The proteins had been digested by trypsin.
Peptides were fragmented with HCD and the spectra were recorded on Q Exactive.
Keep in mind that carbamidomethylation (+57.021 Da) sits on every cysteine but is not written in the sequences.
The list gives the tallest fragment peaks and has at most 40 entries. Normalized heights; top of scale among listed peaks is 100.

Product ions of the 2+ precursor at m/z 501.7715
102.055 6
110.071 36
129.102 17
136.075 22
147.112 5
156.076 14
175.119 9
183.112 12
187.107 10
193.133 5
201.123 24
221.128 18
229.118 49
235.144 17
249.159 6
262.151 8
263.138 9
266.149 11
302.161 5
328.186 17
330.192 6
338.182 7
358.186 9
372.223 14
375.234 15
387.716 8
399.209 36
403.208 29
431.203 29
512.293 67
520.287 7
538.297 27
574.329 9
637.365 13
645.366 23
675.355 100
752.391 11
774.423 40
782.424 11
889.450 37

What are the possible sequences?
LDVYISRH
Reliability: secure

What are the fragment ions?
156.076 -> y1, 399.209 -> y3, 512.293 -> y4, 675.355 -> y5, 338.182 -> y5++, 774.423 -> y6, 387.716 -> y6++, 889.450 -> y7, 229.118 -> b2, 328.186 -> b3, 201.123 -> a2, 235.144 -> internal VY-CO, 263.138 -> internal VY, 520.287 -> internal YISR, 110.071 -> H immonium, 136.075 -> Y immonium

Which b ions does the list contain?
b2 and b3.

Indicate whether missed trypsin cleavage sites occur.
The sequence shows 1: after R7.